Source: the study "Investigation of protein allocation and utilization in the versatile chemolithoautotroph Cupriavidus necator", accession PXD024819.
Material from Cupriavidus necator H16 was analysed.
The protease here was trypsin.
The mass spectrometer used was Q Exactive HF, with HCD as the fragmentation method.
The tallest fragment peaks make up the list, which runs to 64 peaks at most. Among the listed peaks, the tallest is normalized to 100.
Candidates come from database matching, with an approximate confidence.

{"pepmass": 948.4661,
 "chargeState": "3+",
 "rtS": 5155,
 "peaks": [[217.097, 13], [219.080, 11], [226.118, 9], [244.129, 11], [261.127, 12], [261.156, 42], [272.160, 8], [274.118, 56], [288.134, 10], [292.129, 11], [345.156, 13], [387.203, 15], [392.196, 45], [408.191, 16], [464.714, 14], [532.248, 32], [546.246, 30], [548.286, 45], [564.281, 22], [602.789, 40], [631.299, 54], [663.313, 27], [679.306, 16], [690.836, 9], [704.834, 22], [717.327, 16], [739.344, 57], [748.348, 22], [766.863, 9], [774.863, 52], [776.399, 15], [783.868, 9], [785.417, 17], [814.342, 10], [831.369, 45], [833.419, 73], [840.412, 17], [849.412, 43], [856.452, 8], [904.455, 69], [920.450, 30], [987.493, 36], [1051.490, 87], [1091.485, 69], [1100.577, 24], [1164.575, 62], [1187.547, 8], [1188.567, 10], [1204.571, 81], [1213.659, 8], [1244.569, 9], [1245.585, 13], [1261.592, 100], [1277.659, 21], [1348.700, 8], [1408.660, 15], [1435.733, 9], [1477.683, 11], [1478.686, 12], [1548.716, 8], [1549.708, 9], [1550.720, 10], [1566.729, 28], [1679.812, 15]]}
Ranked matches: {"PFDPLM[Oxidation]NPYLGFSALLM[Oxidation]AGLDGVMNK": "moderate", "FPDPLM[Oxidation]NPYLGFSALLM[Oxidation]AGLDGVMNK": "very weak"}
Two adjacent residues could be the other way round.
Precursor neutral mass: 2842.376 Da
What each peak is, taking the likeliest candidate:
int(M[Oxidation]A) 219.080
y2-NH3 244.129
int(LM[Oxidation]) 261.127
y2 261.156
int(SAL) 272.160
int(GFS-H2O) 274.118
int(GFS) 292.129
int(VMN) 345.156
y3 392.196
y5 548.286
y6 663.313
b6 717.327
y7 776.399
b7-NH3 814.342
b7 831.369
y8 833.419
y9 904.455
y10-CH4SO 987.493
y10 1051.490
b9 1091.485
y11-CH4SO 1100.577
y11 1164.575
b10-NH3 1187.547
b10 1204.571
y12-CH4SO 1213.659
b11-NH3 1244.569
b11 1261.592
y12 1277.659
y13 1348.700
b12 1408.660
y14 1435.733
b13-H2O 1477.683
b13-H2O isotope 1478.686
b14-H2O 1548.716
b14-NH3 1549.708
b14-NH3 isotope 1550.720
b14 1566.729
b15 1679.812